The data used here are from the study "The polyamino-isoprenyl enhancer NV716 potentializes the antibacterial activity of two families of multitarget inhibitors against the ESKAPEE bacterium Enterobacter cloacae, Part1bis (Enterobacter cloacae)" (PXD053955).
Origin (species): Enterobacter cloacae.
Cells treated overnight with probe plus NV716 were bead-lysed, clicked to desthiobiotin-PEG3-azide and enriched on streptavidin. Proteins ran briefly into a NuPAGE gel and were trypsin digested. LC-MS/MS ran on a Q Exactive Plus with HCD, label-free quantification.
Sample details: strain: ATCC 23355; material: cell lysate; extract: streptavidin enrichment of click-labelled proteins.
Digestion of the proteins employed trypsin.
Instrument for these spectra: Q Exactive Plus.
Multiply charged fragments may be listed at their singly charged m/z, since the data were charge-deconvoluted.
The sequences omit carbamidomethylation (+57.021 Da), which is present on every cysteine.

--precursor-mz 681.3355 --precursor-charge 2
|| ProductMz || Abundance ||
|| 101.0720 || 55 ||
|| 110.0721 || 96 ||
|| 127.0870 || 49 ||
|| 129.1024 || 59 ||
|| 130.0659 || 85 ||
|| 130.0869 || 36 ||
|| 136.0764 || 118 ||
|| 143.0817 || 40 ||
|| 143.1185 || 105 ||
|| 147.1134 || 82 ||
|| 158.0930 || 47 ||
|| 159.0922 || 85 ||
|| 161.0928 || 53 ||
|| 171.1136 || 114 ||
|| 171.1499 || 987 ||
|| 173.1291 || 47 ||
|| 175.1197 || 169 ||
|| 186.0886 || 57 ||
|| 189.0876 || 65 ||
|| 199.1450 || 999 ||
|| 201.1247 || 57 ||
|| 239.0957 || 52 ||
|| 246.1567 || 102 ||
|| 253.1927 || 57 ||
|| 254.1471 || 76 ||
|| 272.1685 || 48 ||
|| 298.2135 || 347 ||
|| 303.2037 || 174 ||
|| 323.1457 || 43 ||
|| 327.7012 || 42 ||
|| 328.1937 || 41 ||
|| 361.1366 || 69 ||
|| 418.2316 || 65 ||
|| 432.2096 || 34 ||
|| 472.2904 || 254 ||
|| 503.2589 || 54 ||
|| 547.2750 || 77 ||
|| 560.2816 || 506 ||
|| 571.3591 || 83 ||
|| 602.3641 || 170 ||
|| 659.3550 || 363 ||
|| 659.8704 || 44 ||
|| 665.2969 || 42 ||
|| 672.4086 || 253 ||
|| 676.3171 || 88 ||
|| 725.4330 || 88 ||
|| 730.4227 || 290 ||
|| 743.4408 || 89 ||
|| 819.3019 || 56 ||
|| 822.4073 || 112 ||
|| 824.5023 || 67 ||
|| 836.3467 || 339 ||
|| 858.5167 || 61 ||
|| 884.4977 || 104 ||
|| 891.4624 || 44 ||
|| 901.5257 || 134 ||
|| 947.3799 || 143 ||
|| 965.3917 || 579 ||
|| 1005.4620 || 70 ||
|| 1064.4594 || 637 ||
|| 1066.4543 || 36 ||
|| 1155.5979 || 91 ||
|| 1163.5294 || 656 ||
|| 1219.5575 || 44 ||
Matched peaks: {"y1-H2O": 129.1024, "y1-NH3": 130.0869, "y1": 147.1134, "a2": 171.1499, "b2": 199.1450, "b3": 298.2135, "y3": 303.2037, "y4": 418.2316, "y5": 547.2750, "y6": 676.3171, "y7": 836.3467, "y8-H2O": 947.3799, "y8": 965.3917, "y9": 1064.4594, "y10": 1163.5294}
Candidate peptides:
- VVVVECEEDGVK | 0.99
Modified residues: only the fixed ones
Theoretical neutral mass: 1360.6544 Da
Mass error: +1.5 ppm
Bond coverage: 9 of 11
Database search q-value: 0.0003
Neutral mass: 1360.656 Da